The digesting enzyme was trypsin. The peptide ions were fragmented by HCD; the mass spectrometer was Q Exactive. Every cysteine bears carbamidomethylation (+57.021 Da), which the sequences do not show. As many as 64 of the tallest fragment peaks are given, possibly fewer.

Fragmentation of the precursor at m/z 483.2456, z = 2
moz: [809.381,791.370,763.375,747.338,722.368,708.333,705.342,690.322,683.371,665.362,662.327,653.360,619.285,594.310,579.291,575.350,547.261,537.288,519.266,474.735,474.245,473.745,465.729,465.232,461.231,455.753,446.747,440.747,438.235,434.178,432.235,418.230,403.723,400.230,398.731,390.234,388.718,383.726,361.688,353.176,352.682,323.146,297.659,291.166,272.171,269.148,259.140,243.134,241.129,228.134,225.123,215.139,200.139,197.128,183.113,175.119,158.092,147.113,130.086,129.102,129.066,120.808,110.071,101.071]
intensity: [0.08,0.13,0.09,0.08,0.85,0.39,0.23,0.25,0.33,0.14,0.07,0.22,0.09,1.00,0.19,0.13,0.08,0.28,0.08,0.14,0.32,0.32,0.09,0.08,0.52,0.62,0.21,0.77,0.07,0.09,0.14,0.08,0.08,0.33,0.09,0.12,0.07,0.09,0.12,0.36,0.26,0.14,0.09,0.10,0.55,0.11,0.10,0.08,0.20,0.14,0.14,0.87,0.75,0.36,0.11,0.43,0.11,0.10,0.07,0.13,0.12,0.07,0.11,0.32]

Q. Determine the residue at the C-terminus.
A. Arginine (R)

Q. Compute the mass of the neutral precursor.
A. 964.477 Da = 2 × (m/z − 1.00728).

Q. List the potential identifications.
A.
  TRETMATR (prob. 0.99)

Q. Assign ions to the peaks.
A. 158.09 y1-NH3; 175.12 y1; 241.13 b2-NH3; 259.14 y2-NH3; 474.74 prec-NH3++; 579.29 y5; 619.29 b5; 662.33 a6; 690.32 b6; 708.33 y6; 763.38 a7; 791.37 b7

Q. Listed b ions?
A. b5, b6 and b7.

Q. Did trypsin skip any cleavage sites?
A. missed=1; after R2.

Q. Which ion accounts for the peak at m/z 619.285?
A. At m/z 619.285: b5, corresponding to the first 5 residues (TRETM), charge 1+.

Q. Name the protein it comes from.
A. Titin (TTN, Q8WZ42), residues 675 to 682.